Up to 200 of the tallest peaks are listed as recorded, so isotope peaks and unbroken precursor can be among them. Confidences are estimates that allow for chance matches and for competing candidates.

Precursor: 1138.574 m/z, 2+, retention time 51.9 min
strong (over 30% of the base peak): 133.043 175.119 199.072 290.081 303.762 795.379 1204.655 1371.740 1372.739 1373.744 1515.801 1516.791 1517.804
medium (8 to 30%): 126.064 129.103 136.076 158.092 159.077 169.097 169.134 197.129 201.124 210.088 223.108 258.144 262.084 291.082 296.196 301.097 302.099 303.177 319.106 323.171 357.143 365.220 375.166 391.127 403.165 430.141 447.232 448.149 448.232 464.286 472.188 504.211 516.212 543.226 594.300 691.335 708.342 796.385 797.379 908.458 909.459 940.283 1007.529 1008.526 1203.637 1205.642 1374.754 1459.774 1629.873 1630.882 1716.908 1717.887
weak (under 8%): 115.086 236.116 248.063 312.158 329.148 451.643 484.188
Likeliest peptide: GTC[Carbamidomethyl]ELSIGSPAPVVISNFGSQR
P(correct): 99%
Molecular formula: C97H158N28O33S
Calculated monoisotopic mass: 2275.1267 Da
Bonds covered: 14 of 21
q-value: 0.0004
Organism: Drosophila melanogaster
Fragment annotation: 133.043 -> C(cam) immonium, 158.092 -> y1-17, 159.077 -> b2, 175.119 -> y1, 258.144 -> internal SIG, 296.196 -> internal PVV, 301.097 -> b3-18, 303.177 -> y2, 319.106 -> b3, 365.220 -> internal PAPV, 391.127 -> internal TC[Carbamidomethyl]E, 403.165 -> internal C[Carbamidomethyl]EL, 430.141 -> b4-18, 447.232 -> y4, 448.149 -> b4, 448.232 -> y4 iso1, 464.286 -> internal PAPVV, 504.211 -> internal TC[Carbamidomethyl]EL, 543.226 -> b5-18, 594.300 -> y5, 708.342 -> y6, 795.379 -> y7, 796.385 -> y7 iso1, 908.458 -> y8, 909.459 -> y8 iso1, 1007.529 -> y9, 1203.637 -> y11, 1371.740 -> y13, 1515.801 -> y15

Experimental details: The sample was sourced from Drosophila melanogaster. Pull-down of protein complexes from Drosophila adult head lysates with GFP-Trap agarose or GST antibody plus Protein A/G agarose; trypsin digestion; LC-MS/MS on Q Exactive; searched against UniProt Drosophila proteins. Recorded for this sample: extract: affinity pull-down. Protease: trypsin. Run on Q Exactive, fragmented with HCD.